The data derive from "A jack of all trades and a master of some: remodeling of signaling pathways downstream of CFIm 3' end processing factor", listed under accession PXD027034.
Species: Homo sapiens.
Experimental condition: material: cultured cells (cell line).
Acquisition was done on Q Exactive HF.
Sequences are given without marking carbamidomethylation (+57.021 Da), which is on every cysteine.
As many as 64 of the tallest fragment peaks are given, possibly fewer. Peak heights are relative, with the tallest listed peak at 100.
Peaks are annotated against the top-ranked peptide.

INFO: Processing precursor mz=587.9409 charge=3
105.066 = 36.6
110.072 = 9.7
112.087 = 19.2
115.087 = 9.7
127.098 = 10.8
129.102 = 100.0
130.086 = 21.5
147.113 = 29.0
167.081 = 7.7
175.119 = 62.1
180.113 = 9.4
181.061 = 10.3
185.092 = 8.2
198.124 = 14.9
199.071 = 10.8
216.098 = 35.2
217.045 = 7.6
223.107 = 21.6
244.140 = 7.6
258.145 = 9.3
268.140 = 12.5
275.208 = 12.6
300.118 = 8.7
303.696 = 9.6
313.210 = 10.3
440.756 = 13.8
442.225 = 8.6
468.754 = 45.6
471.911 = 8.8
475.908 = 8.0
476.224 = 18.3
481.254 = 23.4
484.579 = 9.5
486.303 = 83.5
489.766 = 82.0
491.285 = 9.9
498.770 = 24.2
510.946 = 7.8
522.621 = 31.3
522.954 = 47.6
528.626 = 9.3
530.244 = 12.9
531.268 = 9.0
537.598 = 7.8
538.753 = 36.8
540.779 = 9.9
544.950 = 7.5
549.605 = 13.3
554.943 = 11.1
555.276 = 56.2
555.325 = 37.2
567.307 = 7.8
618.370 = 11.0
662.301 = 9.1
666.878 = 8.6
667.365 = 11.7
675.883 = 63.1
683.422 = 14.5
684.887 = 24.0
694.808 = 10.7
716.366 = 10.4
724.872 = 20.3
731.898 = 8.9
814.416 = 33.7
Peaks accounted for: 175.12 -> y1 +R, 486.30 -> y4 +PTL, 538.75 -> y8 2+, 216.10 -> b2 +SQ, 814.42 -> b7, 555.33 -> y5-H3PO4, 683.42 -> y6-H3PO4, 489.77 -> y8-H3PO4 2+, 530.24 -> y8-NH3 2+, 667.37 -> y11-H3PO4 2+, 724.87 -> y12-H3PO4 2+, 199.07 -> b2-NH3, 442.23 -> b8-H3PO4 2+, 112.09 -> imm R-NH3
Putative peptide: SQDQARKS[+79.9663]KS[+79.9663]PTLR [98%]
Modifications: phosphorylation on S8 and phosphorylation on S10 | Chemical formula: C65H118N24O29P2 | Precursor error: +2.1 ppm | Protein's organism: Homo sapiens | Precursor neutral mass: 1760.801 Da | Order taken from the database: S1-Q2, D3-R6, S8-S10, P11-L13